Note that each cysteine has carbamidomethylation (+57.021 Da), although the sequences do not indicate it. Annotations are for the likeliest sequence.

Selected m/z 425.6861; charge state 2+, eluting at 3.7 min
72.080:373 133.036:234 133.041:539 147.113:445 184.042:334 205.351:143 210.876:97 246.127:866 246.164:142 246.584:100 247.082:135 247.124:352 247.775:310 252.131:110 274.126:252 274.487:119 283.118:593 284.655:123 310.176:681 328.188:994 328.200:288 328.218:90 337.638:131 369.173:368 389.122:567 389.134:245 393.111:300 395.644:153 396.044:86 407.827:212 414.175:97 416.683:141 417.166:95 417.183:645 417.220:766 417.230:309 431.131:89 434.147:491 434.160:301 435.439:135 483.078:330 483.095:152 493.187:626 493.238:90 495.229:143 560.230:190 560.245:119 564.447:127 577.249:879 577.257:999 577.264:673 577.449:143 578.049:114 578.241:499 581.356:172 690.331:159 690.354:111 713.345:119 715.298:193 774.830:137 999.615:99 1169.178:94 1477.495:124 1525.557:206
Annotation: 417.220 y4, 577.249 y5 +C, 690.331 y6 +I, 274.126 b2 +CI, 434.147 b3 +C, 560.230 y5-NH3, 133.041 a1, 246.127 a2, 416.683 prec-H2O(2+), 417.166 prec-NH3(2+)
First choice: CICANGR
Confidence: moderate
Measured neutral mass: 849.358 Da

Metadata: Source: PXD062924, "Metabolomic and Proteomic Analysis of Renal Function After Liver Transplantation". Species of origin: Homo sapiens. Sample conditions: run type: pooled QC; method: iterative MS/MS, 4 µl injection, HSA/immunoglobulin depleted. The enzyme used for digestion was trypsin. The peptide ions were fragmented by CID.